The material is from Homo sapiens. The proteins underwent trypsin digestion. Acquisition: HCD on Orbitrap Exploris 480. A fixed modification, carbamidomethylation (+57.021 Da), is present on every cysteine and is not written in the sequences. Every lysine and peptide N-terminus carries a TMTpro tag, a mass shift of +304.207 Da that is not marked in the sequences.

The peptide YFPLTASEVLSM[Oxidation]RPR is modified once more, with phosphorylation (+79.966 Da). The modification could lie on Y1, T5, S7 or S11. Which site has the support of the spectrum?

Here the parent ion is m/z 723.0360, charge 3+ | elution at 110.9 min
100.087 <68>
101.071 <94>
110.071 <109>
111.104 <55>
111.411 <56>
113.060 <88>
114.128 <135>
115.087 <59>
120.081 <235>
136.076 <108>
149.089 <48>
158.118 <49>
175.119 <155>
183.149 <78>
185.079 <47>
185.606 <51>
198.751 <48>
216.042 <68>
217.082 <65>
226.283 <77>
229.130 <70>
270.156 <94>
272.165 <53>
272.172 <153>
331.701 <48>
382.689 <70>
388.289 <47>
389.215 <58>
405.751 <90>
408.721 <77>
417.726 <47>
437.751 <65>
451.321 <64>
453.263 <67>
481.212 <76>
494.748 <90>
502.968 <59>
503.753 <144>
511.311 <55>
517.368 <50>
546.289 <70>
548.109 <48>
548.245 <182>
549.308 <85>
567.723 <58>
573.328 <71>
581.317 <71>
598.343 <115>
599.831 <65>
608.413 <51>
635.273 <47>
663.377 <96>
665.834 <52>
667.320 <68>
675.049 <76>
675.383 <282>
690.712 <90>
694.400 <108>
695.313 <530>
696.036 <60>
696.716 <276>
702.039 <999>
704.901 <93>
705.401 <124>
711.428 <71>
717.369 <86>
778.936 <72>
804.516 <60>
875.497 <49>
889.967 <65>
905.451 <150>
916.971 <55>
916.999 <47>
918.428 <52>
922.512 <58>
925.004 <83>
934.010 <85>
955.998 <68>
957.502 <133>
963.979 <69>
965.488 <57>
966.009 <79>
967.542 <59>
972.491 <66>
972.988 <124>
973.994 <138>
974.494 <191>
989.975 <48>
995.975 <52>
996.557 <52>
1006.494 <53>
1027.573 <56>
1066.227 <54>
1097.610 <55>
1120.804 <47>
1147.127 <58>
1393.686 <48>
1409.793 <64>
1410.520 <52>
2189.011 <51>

The site is Y1, and the peptide is written Y[Phospho]FPLTASEVLSM[Oxidation]RPR. For b1 at 548.245, b2 at 695.313 and b4 at 905.451, Y1 gives a match and placement on T5 gives none. There is a fit between b1 at 548.245, b2 at 695.313 and b4 at 905.451 and Y1, and none between b1 at 548.245, b2 at 695.313 and b4 at 905.451 and S7. For b1 at 548.245, b2 at 695.313 and b4 at 905.451, Y1 gives a match and placement on S11 gives none.

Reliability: high, 99%
Fragment matches: 695.313 [b2] | 120.081 [immonium F] | 548.245 [b1] | 175.119 [y1] | 272.172 [y2] | 905.451 [b4] | 598.343 [y5-CH4SO] | 136.076 [immonium Y] | 405.751 [y7-CH4SO^2] | 717.369 [precursor-NH3^3] | 711.428 [y6-CH4SO] | 216.042 [immonium Y(ph)] | 667.320 [a2] | 437.751 [y7^2] | 511.311 [y4-CH4SO] | 1097.610 [y10-CH4SO] | 1006.494 [b5]